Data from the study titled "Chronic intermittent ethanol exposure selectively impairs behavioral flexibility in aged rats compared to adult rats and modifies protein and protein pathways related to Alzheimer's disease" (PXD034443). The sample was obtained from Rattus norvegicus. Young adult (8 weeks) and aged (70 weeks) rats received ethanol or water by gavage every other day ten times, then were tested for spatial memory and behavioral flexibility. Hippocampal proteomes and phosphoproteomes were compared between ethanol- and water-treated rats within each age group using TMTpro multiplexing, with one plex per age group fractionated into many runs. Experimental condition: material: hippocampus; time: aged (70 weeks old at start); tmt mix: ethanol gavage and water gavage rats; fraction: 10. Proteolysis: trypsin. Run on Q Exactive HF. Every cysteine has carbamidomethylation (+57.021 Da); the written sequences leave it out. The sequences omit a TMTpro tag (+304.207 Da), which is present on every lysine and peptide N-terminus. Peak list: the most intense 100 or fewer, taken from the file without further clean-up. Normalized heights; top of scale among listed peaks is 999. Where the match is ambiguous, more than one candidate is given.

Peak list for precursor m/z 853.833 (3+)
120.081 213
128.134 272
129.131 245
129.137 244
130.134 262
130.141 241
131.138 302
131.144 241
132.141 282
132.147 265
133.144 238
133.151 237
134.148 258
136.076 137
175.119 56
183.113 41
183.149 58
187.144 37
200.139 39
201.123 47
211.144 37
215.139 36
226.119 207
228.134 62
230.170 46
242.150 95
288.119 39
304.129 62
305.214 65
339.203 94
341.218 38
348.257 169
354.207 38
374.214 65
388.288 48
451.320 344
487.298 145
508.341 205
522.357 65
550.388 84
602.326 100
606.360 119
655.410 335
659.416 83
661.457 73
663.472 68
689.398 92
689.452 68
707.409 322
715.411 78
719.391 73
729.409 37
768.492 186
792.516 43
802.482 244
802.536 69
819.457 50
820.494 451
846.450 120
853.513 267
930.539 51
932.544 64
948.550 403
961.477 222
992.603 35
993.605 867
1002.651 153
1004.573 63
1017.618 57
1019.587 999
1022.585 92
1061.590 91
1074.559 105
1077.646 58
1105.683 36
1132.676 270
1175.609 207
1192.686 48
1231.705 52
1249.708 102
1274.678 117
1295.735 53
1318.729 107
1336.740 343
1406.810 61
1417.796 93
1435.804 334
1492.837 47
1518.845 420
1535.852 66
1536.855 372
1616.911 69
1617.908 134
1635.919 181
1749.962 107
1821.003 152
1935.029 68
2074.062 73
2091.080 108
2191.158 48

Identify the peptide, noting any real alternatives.
#1 GLMTLQALYGTIPQIFGK [99%]

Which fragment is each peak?
y1 (451.320); y2 (508.341); y3 (655.410); y4 (768.492); y6 (993.605); b3 (606.360); b4 (707.409); b5 (820.494); b6 (948.550); b7 (1019.587); b8 (1132.676); b9 (1295.735); b4-H2O (689.398); b5-H2O (802.482); b6-H2O (930.539); b11-H2O (1435.804); int(IP-CO) (183.149); int(TL-CO) (187.144); int(IP) (211.144); int(TL) (215.139); int(PQ) (226.119); int(LQ) (242.150); int(IPQ) (339.203); immonium F (120.081); immonium Y (136.076); intact tag (305.214); reporter ion (128.134); reporter ion (129.131); reporter ion (129.137); reporter ion (130.134); reporter ion (130.141); reporter ion (131.138); reporter ion (131.144); reporter ion (132.141); reporter ion (132.147); reporter ion (133.144); reporter ion (133.151); reporter ion (134.148)